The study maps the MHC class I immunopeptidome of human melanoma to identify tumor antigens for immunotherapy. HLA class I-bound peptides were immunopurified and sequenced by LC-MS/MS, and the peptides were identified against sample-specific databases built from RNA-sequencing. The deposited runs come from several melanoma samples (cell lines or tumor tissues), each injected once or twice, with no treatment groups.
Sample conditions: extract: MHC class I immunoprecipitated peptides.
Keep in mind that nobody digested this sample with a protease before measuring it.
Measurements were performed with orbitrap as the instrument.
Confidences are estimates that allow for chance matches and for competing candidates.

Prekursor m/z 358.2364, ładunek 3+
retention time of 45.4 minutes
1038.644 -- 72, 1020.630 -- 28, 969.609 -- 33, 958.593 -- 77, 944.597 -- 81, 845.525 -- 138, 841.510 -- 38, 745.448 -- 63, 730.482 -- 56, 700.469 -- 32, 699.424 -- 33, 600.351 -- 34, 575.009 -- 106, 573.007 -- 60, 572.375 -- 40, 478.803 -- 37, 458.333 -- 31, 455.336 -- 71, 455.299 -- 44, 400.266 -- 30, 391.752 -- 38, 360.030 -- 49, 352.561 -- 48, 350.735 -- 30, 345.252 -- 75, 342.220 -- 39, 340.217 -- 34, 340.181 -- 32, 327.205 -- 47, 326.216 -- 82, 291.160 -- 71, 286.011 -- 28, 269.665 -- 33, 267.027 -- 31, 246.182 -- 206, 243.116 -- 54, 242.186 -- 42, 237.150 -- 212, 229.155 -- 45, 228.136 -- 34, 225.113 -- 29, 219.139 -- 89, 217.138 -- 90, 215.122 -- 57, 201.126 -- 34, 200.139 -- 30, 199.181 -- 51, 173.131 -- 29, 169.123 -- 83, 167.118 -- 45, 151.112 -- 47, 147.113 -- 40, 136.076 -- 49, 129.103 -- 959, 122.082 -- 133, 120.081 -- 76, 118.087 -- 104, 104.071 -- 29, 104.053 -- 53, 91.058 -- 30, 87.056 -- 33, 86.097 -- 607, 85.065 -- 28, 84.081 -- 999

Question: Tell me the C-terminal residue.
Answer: Valine, symbol V.

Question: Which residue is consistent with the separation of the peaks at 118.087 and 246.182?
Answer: Gap: 128.095 | Match: lysine (K) | Residue mass: 128.095

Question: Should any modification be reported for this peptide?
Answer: Nope.

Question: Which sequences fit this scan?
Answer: KMLKNLVKV
Chance of being right: 99%

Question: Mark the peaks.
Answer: 84.081 K-17 immonium | 86.097 L/I immonium | 87.056 N immonium | 104.053 M immonium | 118.087 y1 | 173.131 y3^2 | 229.155 y2-17 | 243.116 b2-17 | 246.182 y2 | 327.205 int. NLV | 342.220 y6-17^2 | 345.252 y3 | 350.735 y6^2 | 352.561 precursor-17^3 | 455.299 int. KNLV | 458.333 y4 | 572.375 y5 | 700.469 y6 | 944.597 y8

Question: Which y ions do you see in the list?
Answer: y1, y2, y3, y4, y5, y6 and y8.

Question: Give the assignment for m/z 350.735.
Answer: The ion observed at m/z 350.735 is y6^2. It represents the last 6 residues (KNLVKV), charge 2+.

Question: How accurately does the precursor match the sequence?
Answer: Taking 358.2352 as the calculated m/z, the error equals +3.3 ppm.

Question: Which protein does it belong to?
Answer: Tumor necrosis factor alpha-induced protein 8-like protein 1 (TNFAIP8L1, Q8WVP5), residues 58 to 66.